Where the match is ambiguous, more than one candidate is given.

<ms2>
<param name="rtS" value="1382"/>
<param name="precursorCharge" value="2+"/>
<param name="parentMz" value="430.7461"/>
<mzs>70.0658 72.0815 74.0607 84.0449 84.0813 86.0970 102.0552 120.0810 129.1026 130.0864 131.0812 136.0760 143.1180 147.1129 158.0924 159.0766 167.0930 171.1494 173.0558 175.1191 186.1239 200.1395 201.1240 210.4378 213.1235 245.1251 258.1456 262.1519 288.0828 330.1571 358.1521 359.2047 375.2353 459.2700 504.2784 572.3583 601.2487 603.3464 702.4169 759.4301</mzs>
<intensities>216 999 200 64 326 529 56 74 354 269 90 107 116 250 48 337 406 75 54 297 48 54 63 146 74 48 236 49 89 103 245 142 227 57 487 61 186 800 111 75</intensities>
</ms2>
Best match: TGVVELSR - 99%
Calculated monoisotopic mass: 859.4763 Da; Error: +1.5 ppm; Intensity explained: 58%; From protein: Casein kinase substrate phosphoprotein PP28 domain-containing protein (TGGT1_234310, S7UVT4); Position in protein: 116-123; Organism: Toxoplasma gondii; Order not fixed by the main ion series: none
Annotation:
* 72.0815 = Imm-V
* 603.3464 = y5
* 86.0970 = Imm-L/I
* 504.2784 = y4
* 159.0766 = b2
* 175.1191 = y1
* 258.1456 = b3
* 375.2353 = y3
* 74.0607 = a1
* 702.4169 = y6
* 131.0812 = a2
* 759.4301 = y7
* 84.0449 = Imm-E-H2O
* 201.1240 = LS internal
* 102.0552 = Imm-E
* 262.1519 = y2
* 245.1251 = y2-NH3
* 158.0924 = y1-NH3

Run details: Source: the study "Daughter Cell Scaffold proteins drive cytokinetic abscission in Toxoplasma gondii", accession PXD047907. The biological material was derived from Toxoplasma gondii GT1. The sample: material: tachyzoites. enzyme=trypsin. For these measurements the instrument was Q Exactive.